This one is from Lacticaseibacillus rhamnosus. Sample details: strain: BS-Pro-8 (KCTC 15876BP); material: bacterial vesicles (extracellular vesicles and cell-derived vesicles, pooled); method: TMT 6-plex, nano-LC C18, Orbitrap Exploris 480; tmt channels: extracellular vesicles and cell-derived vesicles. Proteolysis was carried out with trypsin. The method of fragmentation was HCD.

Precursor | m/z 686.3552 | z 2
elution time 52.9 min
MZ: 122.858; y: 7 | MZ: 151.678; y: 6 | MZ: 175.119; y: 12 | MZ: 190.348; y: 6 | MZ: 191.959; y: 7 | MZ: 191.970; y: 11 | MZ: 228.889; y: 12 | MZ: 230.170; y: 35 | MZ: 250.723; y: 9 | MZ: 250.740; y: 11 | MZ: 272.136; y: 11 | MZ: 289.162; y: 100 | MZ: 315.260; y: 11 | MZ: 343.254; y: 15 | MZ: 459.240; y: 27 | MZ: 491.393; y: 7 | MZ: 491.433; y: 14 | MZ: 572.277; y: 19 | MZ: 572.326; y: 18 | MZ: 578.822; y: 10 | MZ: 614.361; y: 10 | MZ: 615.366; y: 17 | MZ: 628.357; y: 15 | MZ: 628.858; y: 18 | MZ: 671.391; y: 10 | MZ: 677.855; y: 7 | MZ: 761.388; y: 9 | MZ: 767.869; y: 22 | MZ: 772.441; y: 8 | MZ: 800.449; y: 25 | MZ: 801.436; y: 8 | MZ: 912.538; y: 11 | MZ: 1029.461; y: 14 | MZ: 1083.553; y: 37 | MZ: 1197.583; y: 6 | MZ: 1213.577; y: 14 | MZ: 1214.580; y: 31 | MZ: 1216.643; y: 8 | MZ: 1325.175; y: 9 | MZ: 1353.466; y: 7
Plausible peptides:
1) [TMT6plex]-LGGDVEPADNR - 0.99
Theoretical neutral mass: 1370.6993 Da; Intensity explained: 45%; Backbone bonds with an ion: 6 of 10; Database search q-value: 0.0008; From protein: GMP synthase [glutamine-hydrolyzing] (guaA, O85192); Residues: 98-108; Taxon: Lacticaseibacillus rhamnosus; Observed mass: 1370.696 Da; Residues whose order the peaks leave open: G2-D4, P7-D9
Labelled peaks: 175.119: y1 | 230.170: tag ion | 272.136: y2-NH3 | 289.162: y2 | 315.260: a1 | 343.254: b1 | 572.277: y5 | 572.326: b4 | 671.391: b5 | 1029.461: y10 | 1083.553: b9 | 1197.583: b10